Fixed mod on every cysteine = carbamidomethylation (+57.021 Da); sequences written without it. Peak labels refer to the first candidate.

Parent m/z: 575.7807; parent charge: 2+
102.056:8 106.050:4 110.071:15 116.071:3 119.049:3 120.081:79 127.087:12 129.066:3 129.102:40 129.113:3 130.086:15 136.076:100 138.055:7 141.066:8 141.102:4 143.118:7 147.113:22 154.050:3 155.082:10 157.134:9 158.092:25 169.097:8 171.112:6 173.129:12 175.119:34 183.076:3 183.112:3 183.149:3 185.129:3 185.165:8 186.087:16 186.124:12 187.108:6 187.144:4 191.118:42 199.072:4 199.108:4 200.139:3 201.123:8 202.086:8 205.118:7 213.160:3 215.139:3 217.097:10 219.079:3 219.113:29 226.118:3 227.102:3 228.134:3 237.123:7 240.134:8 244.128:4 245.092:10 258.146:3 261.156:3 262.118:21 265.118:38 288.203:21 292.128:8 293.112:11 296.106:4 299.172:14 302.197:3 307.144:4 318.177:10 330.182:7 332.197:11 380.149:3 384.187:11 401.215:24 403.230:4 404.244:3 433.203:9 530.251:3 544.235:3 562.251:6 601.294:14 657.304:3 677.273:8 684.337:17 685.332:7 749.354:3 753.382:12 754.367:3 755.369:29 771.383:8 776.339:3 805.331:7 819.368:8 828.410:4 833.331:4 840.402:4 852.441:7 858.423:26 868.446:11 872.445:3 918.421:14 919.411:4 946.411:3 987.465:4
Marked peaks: [(175.12, "y1 +R"), (401.22, "y3 +PE"), (601.29, "y5 +AE"), (819.37, "y7 +AM[Oxidation]"), (219.11, "b2 +AF"), (332.20, "b3 +L"), (403.23, "b4 +A"), (158.09, "y1-NH3"), (384.19, "y3-NH3"), (755.37, "y7-CH4SO"), (191.12, "a2"), (102.06, "immonium E"), (120.08, "immonium F"), (129.11, "immonium R")]
Sequences that fit:
1. AFLAM[Oxidation]AEPER: 99%
Modified residues: oxidation on M5
Share of listed intensity explained: 29%
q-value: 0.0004
Protein: Glutamate dehydrogenase (PTTT1_LOCUS39796, A0A8J9SBD7)
Organism: Phaeodactylum tricornutum

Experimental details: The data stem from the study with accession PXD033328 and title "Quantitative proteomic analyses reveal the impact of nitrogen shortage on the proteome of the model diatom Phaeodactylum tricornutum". Origin (species): Phaeodactylum tricornutum. The sample: strain: Pt1 CCMP2561; material: cells; time: 7 days. Enzymatic digestion was performed using trypsin. The measurements used Q Exactive HF as the mass spectrometer and HCD for fragmentation.